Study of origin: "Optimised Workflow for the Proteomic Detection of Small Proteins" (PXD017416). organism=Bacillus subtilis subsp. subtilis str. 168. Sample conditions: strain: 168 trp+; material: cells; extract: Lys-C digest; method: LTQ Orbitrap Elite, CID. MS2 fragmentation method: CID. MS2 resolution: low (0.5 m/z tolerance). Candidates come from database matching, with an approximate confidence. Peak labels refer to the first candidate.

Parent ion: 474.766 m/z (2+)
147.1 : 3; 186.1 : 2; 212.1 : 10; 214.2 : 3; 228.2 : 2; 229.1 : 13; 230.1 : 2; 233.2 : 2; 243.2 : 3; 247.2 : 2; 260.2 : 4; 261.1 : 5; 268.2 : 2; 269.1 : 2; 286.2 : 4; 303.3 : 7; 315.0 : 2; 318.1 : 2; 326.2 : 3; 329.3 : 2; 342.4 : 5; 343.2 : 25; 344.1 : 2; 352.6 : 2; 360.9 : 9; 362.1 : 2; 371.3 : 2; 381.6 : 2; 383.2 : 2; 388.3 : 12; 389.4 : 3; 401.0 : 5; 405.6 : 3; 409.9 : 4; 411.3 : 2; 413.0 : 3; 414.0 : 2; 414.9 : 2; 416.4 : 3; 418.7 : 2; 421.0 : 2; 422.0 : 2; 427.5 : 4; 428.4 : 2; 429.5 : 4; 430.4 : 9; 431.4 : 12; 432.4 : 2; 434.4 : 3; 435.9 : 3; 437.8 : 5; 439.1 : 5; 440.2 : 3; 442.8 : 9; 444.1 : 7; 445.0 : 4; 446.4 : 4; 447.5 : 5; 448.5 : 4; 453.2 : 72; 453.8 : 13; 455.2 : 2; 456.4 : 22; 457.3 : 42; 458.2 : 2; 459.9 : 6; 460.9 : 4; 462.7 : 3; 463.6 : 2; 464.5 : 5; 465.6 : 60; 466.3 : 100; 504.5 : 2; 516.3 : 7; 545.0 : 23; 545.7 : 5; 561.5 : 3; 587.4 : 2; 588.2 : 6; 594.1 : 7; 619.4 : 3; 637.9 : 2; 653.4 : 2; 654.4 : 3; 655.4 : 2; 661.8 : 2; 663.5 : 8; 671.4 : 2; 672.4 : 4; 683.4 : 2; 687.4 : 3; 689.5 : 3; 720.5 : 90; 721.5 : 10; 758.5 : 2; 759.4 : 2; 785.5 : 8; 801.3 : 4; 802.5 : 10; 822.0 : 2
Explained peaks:
  147.1 y1
  260.2 y2
  388.3 y4
  516.3 y5
  663.5 y6
  720.5 y7
  360.9 y7²⁺
  229.1 b2
  286.2 b3
  802.5 b8
  212.1 b2-NH3
  672.4 b7-NH3
  785.5 b8-NH3
  465.6 p-H2O²⁺
  389.4 y4 isotope
  721.5 y7 isotope
Best candidate: GK(carb)GFQGAIK (prob. 0.40) or (carb)-GKGFQGAIK (prob. 0.40) or something else (prob. 0.20)
From protein: Large ribosomal subunit protein uL3 (rplC, P42920)
Residues: 116-124
Observed mass: 947.517 Da